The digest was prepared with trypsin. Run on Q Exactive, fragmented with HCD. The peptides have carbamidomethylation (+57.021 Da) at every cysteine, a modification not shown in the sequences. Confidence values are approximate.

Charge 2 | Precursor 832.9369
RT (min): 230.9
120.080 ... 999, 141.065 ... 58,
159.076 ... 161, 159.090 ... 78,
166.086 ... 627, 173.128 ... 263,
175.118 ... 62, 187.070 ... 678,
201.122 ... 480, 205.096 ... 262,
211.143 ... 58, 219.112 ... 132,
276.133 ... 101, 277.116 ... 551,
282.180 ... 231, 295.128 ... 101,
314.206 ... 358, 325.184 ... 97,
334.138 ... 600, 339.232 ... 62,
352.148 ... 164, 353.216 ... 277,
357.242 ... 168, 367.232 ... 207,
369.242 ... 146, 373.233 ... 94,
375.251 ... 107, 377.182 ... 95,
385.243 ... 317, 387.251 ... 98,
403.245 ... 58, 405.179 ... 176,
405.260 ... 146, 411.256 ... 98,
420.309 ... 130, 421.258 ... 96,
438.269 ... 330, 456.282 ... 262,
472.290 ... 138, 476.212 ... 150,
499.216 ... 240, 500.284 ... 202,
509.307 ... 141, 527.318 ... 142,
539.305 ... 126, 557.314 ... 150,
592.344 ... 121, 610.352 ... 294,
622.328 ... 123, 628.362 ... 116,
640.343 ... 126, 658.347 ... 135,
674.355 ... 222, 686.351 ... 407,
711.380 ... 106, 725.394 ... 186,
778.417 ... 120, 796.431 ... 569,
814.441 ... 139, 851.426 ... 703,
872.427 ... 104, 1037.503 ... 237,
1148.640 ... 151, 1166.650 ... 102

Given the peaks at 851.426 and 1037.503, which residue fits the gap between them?
Here the gap is 186.077, a match for tryptophan (W) with its residue mass of 186.079.

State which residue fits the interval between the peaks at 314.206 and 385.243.
That is a gap of 71.037, so it matches alanine (A) (residue mass 71.037).

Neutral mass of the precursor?
1663.859 Da, the result of (m/z minus 1.00728) times 2.

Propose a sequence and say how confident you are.
SLLAAATWPLAAFGEF, probability 99%

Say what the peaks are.
166.086 y1
295.128 y2
352.148 y3
499.216 y4
851.426 y8
1037.503 y9
201.122 b2
314.206 b3
385.243 b4
456.282 b5
527.318 b6
628.362 b7
814.441 b8
1166.650 b12
277.116 y2-H2O
334.138 y3-H2O
367.232 b4-H2O
438.269 b5-H2O
509.307 b6-H2O
610.352 b7-H2O
796.431 b8-H2O
1148.640 b12-H2O
173.128 a2
159.076 int(GE-CO)
187.070 int(GE)
205.096 int(FG)
211.143 int(PL)
219.112 int(AF)
276.133 int(AFG)
282.180 int(PLA)
353.216 int(PLAA)
500.284 int(PLAAF)
120.080 immonium F
159.090 immonium W

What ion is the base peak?
The ion immonium F gives the peak at m/z 120.080; it corresponds to the immonium ion of phenylalanine.

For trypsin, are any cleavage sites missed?
There are none.

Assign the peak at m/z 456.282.
m/z 456.282 is due to b5, that is, the first 5 residues (SLLAA), charge 1+.

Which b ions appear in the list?
b2, b3, b4, b5, b6, b7, b8 and b12.